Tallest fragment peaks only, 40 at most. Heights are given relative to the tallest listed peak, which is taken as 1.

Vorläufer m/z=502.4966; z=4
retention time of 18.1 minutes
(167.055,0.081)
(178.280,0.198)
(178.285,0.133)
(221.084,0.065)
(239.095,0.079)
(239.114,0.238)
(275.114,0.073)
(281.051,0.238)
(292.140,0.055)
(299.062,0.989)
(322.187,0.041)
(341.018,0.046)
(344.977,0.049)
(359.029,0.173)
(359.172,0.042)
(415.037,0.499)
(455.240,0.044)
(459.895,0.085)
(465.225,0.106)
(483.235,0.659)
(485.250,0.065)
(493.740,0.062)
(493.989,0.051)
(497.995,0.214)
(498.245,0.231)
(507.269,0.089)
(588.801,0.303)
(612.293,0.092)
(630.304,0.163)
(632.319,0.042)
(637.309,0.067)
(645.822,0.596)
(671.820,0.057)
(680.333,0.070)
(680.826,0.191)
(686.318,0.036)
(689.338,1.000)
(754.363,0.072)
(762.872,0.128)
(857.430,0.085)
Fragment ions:
| m/z | ion |
|---|---|
| 322.187 | y(2)+ +FR |
| 485.250 | y(3)+ +Y |
| 632.319 | y(4)+ +F |
| 857.430 | y(6)+ +PQ |
| 507.269 | y(7)++ +R |
| 588.801 | y(8)++ +Y |
| 645.822 | y(9)++ +N |
| 689.338 | y(10)++ +S |
| 459.895 | y(10)+++ |
| 762.872 | y(11)++ +F |
| 239.114 | b(2)+ +HT |
| 483.235 | b(4)+ +PF |
| 630.304 | b(5)+ +F |
| 359.172 | b(6)++ +S |
| 637.309 | y(9)-NH3++ |
| 680.333 | y(10)-H2O++ |
| 680.826 | y(10)-NH3++ |
| 754.363 | y(11)-NH3++ |
| 465.225 | b(4)-H2O+ |
| 612.293 | b(5)-H2O+ |
| 455.240 | a(4)+ |
| 497.995 | prec-H2O++++ |
| 498.245 | prec-NH3++++ |
What it could be: {"HTPFFSNYRPQFYFR": "high, 99%"}
Modifications: none; Monoisotopic mass: 2005.9588 Da; Mass error: -0.7 ppm; Cleavages seen: 10 of 14; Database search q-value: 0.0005; Protein match: Elongation factor Tu (tuf, P33166); Location: 322-336; Precursor neutral mass: 2005.957 Da

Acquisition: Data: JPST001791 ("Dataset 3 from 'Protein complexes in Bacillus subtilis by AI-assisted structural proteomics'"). The biological material was derived from Bacillus subtilis subsp. subtilis str. 168. Cells crosslinked in suspension with DSSO, lysed; soluble proteome fractionated by protein SEC into pools; tryptic digestion; crosslinked peptides enriched by SCX and separated by peptide SEC; Orbitrap Fusion Lumos or Q Exactive HF LC-MS/MS. Recorded for this sample: strain: 168; material: cells, soluble proteome; treatment: in-cell crosslinking with DSSO; extract: crosslinked peptides enriched by cation exchange and size exclusion chromatography. Proteins were proteolysed with trypsin. Recorded on Orbitrap Fusion Lumos.